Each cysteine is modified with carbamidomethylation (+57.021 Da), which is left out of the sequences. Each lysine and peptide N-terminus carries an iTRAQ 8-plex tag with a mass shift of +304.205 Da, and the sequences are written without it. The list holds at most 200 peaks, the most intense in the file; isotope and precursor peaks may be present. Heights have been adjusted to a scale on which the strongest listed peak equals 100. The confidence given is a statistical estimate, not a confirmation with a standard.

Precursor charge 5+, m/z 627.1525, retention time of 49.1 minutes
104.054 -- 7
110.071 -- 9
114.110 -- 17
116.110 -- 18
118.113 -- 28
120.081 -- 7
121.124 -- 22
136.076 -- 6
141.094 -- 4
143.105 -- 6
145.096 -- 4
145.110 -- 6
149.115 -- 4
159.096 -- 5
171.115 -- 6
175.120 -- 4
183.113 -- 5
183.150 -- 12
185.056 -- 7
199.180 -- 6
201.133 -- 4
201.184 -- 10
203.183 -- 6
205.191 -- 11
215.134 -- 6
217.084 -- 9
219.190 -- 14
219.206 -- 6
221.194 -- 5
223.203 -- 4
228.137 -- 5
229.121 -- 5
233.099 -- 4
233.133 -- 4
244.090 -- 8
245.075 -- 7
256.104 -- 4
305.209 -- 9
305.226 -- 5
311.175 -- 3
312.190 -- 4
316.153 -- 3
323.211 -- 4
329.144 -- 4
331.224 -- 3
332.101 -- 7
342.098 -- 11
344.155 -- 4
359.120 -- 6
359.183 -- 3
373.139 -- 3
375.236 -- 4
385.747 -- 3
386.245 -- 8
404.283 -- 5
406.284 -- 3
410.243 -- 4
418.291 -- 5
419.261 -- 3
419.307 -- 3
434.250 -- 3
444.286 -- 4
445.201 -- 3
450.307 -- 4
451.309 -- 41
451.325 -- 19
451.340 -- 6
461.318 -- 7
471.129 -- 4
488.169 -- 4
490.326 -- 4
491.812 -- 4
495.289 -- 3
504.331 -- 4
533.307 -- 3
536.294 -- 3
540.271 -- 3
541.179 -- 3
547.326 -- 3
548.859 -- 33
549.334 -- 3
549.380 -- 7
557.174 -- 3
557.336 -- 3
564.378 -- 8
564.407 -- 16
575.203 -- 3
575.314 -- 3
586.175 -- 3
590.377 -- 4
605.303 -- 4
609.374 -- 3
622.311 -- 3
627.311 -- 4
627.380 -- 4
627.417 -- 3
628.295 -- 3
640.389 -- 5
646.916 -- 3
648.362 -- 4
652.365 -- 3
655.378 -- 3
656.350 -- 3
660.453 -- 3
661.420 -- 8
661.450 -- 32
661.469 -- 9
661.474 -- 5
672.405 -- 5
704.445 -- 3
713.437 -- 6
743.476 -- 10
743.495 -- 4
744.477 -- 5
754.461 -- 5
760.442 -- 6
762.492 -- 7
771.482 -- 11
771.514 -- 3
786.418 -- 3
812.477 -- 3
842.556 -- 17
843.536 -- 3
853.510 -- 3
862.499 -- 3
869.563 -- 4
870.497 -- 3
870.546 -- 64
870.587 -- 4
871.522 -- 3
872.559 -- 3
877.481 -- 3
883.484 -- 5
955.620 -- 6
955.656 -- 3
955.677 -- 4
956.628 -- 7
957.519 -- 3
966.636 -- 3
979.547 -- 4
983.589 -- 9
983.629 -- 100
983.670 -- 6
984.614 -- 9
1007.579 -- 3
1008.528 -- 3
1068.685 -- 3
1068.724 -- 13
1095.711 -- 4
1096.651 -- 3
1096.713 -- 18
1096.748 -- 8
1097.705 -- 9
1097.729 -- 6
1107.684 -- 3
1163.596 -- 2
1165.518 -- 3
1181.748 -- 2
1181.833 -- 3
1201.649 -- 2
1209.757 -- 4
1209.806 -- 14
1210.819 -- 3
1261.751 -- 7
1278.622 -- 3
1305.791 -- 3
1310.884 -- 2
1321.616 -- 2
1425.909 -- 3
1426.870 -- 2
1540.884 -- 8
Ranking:
#1 RPNVVLLLTDDQDEVLGGMTPLK | confident
Mods: only the fixed ones; Precursor error: -8.3 ppm; Intensity explained: 42%; Cleavages seen: 14 of 22; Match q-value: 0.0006; Source protein: N-acetylglucosamine-6-sulfatase (GNS, A0ABI7XYQ8); Residues: 47-69; Organism: Felis catus; Observed mass: 3130.726 Da
Peak labels:
983.629  b6
870.546  b5
548.859  b7(2+)
661.450  y3
118.113  reporter ion
451.325  y1
116.110  reporter ion
1096.713  b7
114.110  reporter ion
842.556  a5
564.407  y2
1209.806  b8
1068.724  a7
771.482  b4
1540.884  b11
386.245  b4(2+)
245.075  int DE
762.492  y4
104.054  imm. M
461.318  b1
359.120  int DDQ
713.437  b10(2+)
754.461  b4-NH3
883.484  b13-H2O(2+)
672.405  b3
312.190  int TPL
495.289  y7-H2O(2+)
646.916  b9-H2O(2+)
1210.819  b8 iso1
704.445  b10-H2O(2+)
655.378  b3-NH3
853.510  b5-NH3
1007.579  y7

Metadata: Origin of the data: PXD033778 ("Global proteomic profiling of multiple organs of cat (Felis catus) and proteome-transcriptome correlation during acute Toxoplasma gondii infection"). Material from Felis catus was analysed. Sample conditions: time: 7 days post-infection. Protease for the digest: trypsin. Which instrument? TripleTOF 5600.